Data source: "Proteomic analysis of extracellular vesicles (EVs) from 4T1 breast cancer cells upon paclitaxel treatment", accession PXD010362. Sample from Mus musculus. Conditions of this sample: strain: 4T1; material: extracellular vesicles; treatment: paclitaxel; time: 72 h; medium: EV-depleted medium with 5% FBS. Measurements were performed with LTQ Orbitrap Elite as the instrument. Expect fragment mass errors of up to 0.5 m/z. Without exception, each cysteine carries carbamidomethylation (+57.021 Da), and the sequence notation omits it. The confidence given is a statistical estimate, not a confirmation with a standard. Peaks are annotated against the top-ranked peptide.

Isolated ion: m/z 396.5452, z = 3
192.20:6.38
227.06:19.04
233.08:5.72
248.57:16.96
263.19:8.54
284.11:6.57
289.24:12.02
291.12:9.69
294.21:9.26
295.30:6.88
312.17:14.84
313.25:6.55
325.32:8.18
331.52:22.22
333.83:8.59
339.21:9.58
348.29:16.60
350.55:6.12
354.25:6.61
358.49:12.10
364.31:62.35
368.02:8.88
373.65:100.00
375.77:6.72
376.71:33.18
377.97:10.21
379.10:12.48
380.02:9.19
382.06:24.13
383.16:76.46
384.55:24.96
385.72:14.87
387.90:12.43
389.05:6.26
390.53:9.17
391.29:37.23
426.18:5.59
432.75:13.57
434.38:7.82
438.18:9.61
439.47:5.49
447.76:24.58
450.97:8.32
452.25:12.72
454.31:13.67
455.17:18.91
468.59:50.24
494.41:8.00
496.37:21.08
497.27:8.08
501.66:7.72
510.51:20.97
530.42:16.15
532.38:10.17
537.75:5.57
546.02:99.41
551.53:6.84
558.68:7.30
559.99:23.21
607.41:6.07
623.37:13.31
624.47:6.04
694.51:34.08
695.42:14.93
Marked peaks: no assignments
Best candidate: unassigned